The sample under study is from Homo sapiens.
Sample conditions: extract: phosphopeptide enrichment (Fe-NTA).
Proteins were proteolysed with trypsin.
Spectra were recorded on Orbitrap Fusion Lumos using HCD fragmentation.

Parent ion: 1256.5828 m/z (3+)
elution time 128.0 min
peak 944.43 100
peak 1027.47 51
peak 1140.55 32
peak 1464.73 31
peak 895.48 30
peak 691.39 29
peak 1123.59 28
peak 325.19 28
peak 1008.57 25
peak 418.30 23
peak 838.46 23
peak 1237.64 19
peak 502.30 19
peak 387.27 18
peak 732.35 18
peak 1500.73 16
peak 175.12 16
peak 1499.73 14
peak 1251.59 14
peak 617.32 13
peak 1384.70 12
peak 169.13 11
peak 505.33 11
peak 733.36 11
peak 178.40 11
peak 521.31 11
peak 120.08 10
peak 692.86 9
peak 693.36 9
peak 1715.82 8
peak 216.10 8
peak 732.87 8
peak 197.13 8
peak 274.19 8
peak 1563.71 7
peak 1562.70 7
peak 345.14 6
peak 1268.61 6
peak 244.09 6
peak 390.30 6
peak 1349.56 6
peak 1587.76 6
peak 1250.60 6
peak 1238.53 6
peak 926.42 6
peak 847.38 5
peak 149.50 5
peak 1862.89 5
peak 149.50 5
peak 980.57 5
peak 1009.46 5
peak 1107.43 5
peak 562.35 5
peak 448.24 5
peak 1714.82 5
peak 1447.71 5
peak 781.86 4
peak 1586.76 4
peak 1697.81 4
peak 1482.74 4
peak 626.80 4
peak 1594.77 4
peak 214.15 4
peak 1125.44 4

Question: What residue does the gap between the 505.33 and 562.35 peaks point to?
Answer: Delta = 57.02; match: glycine (G) (residue mass 57.02).

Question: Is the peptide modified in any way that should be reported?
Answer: Yes, the peptide is modified: a TMTpro tag on the N-terminus and phosphorylation on T22.

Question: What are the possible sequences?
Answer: [TMTpro]-ISGEFGLDNFDSQFTNEPVQLT[Phospho]PDDDDIVR (secure, 99%)

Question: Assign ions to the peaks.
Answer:
  175.12 y1
  274.19 y2
  387.27 y3
  502.30 y4
  617.32 y5
  732.35 y6
  847.38 y7
  944.43 y8
  1125.44 y9
  1238.53 y10
  1562.70 y13
  781.86 y13²⁺
  1027.47 y17²⁺
  418.30 b1
  505.33 b2
  562.35 b3
  691.39 b4
  838.46 b5
  895.48 b6
  1008.57 b7
  1123.59 b8
  1237.64 b9
  1384.70 b10
  1499.73 b11
  1586.76 b12
  1714.82 b13
  926.42 y8-H2O
  1107.43 y9-H2O
  1140.55 y10-H3PO4
  1268.61 y11-H3PO4
  1349.56 y11-NH3
  1464.73 y13-H3PO4
  732.87 y13-H3PO4²⁺
  1697.81 b13-NH3
  390.30 a1
  980.57 a7
  169.13 int(PV-CO)
  197.13 int(PV)
  216.10 int(SQ)
  244.09 int(NE)
  325.19 int(PVQ)
  345.14 int(TNE)
  120.08 F immonium
  733.36 y13-H3PO4²⁺+i
  1500.73 b11+i
  1563.71 y13+i
  1587.76 b12+i
  1715.82 b13+i